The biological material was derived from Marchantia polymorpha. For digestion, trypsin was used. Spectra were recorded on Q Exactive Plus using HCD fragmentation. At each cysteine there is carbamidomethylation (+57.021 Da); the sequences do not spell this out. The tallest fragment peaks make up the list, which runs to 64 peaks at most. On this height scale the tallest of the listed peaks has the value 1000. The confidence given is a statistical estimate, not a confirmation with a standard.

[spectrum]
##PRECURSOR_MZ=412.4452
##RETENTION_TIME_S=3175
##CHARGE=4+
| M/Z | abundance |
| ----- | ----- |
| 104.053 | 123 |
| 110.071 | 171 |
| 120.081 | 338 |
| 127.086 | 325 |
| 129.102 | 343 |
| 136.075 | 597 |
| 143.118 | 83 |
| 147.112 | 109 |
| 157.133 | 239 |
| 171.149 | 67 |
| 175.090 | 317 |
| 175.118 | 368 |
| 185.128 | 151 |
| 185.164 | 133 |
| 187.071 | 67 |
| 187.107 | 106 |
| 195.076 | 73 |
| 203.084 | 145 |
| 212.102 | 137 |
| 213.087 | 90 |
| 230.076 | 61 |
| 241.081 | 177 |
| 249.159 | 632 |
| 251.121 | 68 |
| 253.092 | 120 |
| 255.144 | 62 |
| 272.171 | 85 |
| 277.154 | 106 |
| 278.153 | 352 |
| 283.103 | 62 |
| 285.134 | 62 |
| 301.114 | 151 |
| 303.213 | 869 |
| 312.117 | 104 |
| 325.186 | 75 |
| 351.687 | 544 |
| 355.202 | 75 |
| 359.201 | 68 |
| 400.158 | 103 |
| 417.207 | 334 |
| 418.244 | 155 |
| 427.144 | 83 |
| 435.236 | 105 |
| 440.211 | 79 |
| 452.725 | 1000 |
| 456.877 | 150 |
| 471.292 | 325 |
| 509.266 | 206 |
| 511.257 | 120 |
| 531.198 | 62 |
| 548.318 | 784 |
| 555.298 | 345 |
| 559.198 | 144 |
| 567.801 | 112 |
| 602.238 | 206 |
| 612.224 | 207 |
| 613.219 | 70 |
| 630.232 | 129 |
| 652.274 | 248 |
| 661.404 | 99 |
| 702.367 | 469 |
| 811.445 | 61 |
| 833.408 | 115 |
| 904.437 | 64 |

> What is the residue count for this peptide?
14 residues long.

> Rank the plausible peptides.
EEADNAIAMFHDKR
Probability: 0.99

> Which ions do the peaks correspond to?
- 175.118: y1
- 303.213: y2
- 418.244: y3
- 555.298: y4
- 278.153: y4++
- 702.367: y5
- 351.687: y5++
- 833.408: y6
- 417.207: y6++
- 904.437: y7
- 452.725: y7++
- 509.266: y8++
- 559.198: b5
- 630.232: b6
- 241.081: b2-H2O
- 312.117: b3-H2O
- 427.144: b4-H2O
- 612.224: b6-H2O
- 602.238: a6
- 157.133: int. AI-CO
- 175.090: int. AM-CO
- 185.128: int. AI
- 187.071: int. AD
- 203.084: int. AM
- 230.076: int. DN
- 253.092: int. HD
- 285.134: int. FH
- 301.114: int. ADN
- 400.158: int. FHD
- 531.198: int. MFHD
- 104.053: imm(M)
- 110.071: imm(H)
- 120.081: imm(F)